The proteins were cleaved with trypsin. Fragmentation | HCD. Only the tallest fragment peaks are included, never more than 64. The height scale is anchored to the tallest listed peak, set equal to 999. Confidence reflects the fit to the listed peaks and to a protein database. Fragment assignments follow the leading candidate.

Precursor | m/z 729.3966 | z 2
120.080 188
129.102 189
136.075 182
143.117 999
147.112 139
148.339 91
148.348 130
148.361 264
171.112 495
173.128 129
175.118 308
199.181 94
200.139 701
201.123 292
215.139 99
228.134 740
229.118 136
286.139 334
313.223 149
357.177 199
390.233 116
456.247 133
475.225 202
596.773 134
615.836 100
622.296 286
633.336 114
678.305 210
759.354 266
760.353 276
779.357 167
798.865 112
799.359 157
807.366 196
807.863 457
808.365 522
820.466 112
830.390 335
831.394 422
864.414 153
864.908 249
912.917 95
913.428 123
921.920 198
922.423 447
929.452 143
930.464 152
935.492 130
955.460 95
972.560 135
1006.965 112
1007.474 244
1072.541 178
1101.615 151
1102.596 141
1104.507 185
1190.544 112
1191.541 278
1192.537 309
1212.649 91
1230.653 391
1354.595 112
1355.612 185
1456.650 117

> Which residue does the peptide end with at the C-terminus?
Lysine [K].

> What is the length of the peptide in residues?
12 amino acid residues.

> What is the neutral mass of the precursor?
By the relation M = (m/z − 1.00728) × 2, M is 1456.779 Da.

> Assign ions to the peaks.
147.112: y1 +K, 390.233: y3 +KD, 972.560: y8, 1101.615: y9 +E, 1230.653: y10 +E, 615.836: y10(2+), 228.134: b2 +NI, 357.177: b3 +E, 955.460: b8, 129.102: y1-18, 1212.649: y10-18, 200.139: a2

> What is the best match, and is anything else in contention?
* NIEELENLLKDK - very strong

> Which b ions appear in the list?
b2, b3 and b8.